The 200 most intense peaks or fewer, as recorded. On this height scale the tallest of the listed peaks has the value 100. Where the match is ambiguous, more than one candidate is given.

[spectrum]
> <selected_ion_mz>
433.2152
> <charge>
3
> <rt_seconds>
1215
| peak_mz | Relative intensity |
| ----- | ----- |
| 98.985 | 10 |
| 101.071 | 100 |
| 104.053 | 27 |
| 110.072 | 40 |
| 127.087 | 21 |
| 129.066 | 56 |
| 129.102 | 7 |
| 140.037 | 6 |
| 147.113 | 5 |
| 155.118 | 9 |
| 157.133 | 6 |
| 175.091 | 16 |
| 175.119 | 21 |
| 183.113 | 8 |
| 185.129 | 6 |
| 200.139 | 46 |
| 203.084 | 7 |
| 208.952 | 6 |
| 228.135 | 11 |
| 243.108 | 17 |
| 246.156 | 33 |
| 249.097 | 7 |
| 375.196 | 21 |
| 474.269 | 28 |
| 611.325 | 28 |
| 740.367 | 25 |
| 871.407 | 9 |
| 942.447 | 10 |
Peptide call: GANLAMEHVEAR [very strong]
Modified residues: none | Elemental formula: C53H88N18O18S | Monoisotopic mass: 1296.6245 Da | Precursor error: -0.5 ppm | Bonds covered: 10 of 11 | Residues whose order the peaks leave open: G1-A2
Fragment matches: y1 +R (175.12), y2 +A (246.16), y3 +E (375.20), y4 +V (474.27), y5 +H (611.33), y6 +E (740.37), y7 +M (871.41), y8 +A (942.45), b2 +GA (129.07), b3 +N (243.11), a2 (101.07), internal-LA-28 (157.13), internal-AM-28 (175.09), internal-LA (185.13), internal-NL-28 (200.14), internal-AM (203.08), internal-NL (228.14), M immonium (104.05), H immonium (110.07)

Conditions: Biological source: Microbacterium sp. The sample: strain: HG3. Digested with trypsin. MS used: Q Exactive HF.